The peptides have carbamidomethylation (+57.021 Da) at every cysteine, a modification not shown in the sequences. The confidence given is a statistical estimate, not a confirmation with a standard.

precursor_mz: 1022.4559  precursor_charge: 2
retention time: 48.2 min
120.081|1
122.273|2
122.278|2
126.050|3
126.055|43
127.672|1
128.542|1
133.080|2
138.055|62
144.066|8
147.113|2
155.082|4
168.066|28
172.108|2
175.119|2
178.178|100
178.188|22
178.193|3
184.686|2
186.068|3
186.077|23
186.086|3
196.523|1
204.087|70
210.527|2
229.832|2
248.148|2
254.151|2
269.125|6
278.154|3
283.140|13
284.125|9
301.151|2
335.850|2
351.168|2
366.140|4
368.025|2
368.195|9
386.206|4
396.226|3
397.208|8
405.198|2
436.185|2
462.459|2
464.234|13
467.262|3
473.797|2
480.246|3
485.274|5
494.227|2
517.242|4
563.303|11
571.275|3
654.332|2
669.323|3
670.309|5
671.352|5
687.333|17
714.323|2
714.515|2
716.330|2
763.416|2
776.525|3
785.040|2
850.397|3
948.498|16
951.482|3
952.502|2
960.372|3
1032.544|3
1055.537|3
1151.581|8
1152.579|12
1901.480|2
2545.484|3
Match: N(+1095.40)ATVVWMK [highly likely, 90%]
PTMs: an N-glycan of composition HexNAc3Hex3 on N1; Molecular formula: C85H138N14O41S; Theoretical neutral mass: 2042.8865 Da; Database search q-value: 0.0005; Observed mass: 2042.897 Da; Order not shown by the fragments: N1-A2, T3-V4
Matched peaks: {"HexNAc fragment": 138.055, "HexNAc fragment": 144.066, "y1": 147.113, "HexNAc-2H2O": 168.066, "HexNAc-H2O": 186.077, "b2": 186.086, "HexNAc": 204.087, "b3-H2O": 269.125, "y2": 278.154, "HexHexNAc": 366.140, "b4-H2O": 368.195, "b4": 386.206, "y3": 464.234, "b5-H2O": 467.262, "b5": 485.274, "y4": 563.303, "b6-NH3": 654.332, "b6": 671.352, "y6": 763.416, "Y0": 948.498, "Y1": 1151.581}

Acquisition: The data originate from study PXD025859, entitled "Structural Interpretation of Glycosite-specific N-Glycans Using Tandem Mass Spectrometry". Sample details: organism: Mus musculus; material: brain; treatment: fucosidase. The proteins were cleaved with trypsin. Instrument: Orbitrap Fusion Lumos; fragmentation: HCD.